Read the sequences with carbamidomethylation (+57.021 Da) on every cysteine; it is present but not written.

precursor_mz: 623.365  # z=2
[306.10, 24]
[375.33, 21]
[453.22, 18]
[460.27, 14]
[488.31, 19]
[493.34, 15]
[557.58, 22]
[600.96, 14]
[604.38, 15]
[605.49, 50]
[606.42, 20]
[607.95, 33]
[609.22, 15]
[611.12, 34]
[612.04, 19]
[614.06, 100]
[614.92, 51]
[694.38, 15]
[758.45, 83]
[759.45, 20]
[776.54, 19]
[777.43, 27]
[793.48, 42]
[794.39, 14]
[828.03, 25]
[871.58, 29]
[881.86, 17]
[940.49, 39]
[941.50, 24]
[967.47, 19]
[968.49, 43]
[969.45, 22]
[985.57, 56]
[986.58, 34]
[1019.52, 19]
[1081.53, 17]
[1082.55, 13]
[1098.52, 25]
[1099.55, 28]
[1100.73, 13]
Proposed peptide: IFNLGQEALLK (high, 99%)
Mods: none
Theoretical neutral mass: 1244.7129 Da
Bond coverage: 4 of 10
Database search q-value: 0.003
Peak annotations: 375.33 (b3) | 460.27 (a4) | 488.31 (b4) | 493.34 (y9++) | 614.06 (precursor-H2O++) | 758.45 (y7) | 759.45 (y7 13C) | 871.58 (y8) | 968.49 (b9-H2O) | 969.45 (b9-H2O 13C) | 985.57 (y9) | 1081.53 (b10-H2O) | 1082.55 (b10-H2O 13C) | 1099.55 (b10) | 1100.73 (b10 13C)

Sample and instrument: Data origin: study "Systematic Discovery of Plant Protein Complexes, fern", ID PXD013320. Species of origin: Ceratopteris richardii. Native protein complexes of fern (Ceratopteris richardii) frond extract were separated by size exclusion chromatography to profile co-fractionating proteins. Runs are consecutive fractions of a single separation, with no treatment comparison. The sample: run type: fraction series; material: frond extract; extract: native extract, size exclusion chromatography. The protease here was trypsin. Acquisition was done on Orbitrap Fusion. The fragment scans are low resolution (about ±0.5 m/z).